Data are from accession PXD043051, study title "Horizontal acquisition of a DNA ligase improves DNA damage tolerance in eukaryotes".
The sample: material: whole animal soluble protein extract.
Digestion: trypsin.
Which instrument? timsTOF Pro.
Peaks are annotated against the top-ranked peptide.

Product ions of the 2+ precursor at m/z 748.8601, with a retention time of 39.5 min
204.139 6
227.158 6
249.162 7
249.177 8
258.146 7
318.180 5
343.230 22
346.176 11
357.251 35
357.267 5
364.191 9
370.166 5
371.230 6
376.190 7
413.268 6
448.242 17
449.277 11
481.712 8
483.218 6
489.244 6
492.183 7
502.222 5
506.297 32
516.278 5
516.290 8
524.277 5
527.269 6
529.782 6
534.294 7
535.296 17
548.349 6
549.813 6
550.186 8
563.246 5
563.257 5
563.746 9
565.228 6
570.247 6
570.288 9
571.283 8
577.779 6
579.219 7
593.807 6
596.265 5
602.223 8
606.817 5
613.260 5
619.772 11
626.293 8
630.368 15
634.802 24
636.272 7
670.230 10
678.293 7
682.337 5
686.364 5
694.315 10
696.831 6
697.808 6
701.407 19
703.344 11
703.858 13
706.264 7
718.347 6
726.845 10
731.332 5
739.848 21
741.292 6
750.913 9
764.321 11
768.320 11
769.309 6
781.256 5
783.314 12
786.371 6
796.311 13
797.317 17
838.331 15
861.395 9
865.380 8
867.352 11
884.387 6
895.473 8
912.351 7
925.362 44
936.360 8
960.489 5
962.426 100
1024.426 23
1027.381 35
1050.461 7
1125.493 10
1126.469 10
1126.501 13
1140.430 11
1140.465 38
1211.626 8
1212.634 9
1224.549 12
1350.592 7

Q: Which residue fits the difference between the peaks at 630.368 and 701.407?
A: The two peaks differ by 71.039; this matches alanine (A), residue mass 71.037.

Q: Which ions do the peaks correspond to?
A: {"y_3 +PIK": 357.251, "y_5 +C[Carbamidomethyl]I": 630.368, "y_6 +A": 701.407, "y_7 +H[Carbamidomethyl]": 895.473, "y_7++": 448.242, "y_9++ +ED": 570.288, "y_10++ +E": 634.802, "b_5": 602.223, "b_6 +H[Carbamidomethyl]": 796.311, "b_7 +A": 867.352, "b_8 +C[Carbamidomethyl]": 1027.381, "b_9 +I": 1140.465, "b_11 +PI": 1350.592, "y_10-NH3++": 626.293, "y_11-H2O++": 682.337, "a_6": 768.320, "precursor-H2O++": 739.848}

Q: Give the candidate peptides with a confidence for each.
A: DLEEDH[Carbamidomethyl]AC[Carbamidomethyl]IPIK [90%]

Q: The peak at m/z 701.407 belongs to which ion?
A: Ion: y_6. m/z: 701.407. Corresponds to the last 6 residues (ACIPIK), charge 1+.

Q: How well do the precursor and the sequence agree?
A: Theory gives m/z 748.8561; the error is then +5.3 ppm.

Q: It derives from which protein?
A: Tr-type G domain-containing protein (EDS130_LOCUS27413, A0A814ZBF2, Adineta ricciae), residues 547 to 558; the same sequence is also encoded elsewhere (other genes: 15).